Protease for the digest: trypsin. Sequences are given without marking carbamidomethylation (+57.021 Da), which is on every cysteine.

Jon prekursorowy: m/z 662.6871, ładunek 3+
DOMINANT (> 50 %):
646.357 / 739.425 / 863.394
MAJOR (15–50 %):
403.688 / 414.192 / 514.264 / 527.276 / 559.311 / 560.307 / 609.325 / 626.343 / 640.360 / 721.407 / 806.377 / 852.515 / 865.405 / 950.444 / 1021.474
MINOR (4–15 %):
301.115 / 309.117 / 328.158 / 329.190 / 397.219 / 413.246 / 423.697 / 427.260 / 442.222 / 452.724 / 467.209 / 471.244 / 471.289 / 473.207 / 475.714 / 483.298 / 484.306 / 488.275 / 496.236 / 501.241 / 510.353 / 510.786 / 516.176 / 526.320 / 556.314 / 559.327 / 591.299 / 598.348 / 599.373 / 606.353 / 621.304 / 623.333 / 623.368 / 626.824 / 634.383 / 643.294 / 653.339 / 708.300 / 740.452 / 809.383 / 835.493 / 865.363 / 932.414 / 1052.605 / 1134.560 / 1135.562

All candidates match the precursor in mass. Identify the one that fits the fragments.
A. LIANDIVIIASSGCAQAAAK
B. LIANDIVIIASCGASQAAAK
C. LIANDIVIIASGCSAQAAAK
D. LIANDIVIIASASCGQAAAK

C fits best.

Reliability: very strong, 99%
Fragment matches: b_7 at 739.425 | y_9 at 863.394 | y_7 at 646.357 | y_15-H2O++ at 721.407 | b_8 at 852.515 | b_6 at 640.360 | b_5 at 527.276 | IAND internal at 414.192 | y_11 at 1021.474 | y_10 at 950.444 | y_8++ at 403.688 | y_8 at 806.377 | y_5 at 488.275 | b_6-NH3 at 623.333 | y_12 13C at 1135.562 | b_8-NH3 at 835.493 | y_10-H2O at 932.414 | y_10++ at 475.714 | y_10-NH3++ at 467.209 | y_5-NH3 at 471.244 | y_12 at 1134.560 | NDIV internal at 442.222 | y_6 at 559.327 | y_9-NH3++ at 423.697